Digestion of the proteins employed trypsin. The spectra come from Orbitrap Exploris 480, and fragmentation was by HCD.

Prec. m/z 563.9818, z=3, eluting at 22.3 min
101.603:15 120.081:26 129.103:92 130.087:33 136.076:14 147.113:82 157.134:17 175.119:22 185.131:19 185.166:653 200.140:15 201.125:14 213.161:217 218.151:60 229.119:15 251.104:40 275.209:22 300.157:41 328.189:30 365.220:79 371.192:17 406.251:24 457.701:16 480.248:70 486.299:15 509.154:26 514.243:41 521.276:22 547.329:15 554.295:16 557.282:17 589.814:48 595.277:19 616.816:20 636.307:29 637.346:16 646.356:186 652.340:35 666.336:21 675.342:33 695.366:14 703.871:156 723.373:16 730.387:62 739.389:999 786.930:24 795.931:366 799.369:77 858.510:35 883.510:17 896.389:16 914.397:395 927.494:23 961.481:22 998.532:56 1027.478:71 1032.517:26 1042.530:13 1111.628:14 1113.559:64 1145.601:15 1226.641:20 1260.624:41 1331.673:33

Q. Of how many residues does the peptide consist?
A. 15 residues in total.

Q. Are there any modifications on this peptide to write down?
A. No.

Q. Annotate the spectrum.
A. 147.113 y1+, 218.151 y2+, 365.220 y3+, 480.248 y4+, 595.277 y5+, 723.373 y6+, 554.295 y9++, 589.814 y10++, 646.356 y11++, 703.871 y12++, 739.389 y13++, 795.931 y14++, 213.161 b2+, 129.103 y1-H2O+, 130.087 y1-NH3+, 200.140 y2-H2O+, 201.125 y2-NH3+, 637.346 y11-H2O++, 730.387 y13-H2O++, 786.930 y14-H2O++, 185.166 a2+, 157.134 int. LA-CO, 185.131 int. LA, 229.119 int. DL, 300.157 int. LAD, 371.192 int. ADLA, 120.081 Imm-F

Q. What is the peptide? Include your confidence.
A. VLADLAVREKDDFAK (confidence 0.99)

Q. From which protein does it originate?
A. Large ribosomal subunit protein bL20 (rplT, Q728R8, Nitratidesulfovibrio vulgaris), residues 93 to 107.

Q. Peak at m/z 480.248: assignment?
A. The identity of the m/z 480.248 peak is y4+: the last 4 residues (DFAK), charge 1+.

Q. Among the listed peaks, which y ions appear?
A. y1, y2, y3, y4, y5, y6, y9, y10, y11, y12, y13 and y14.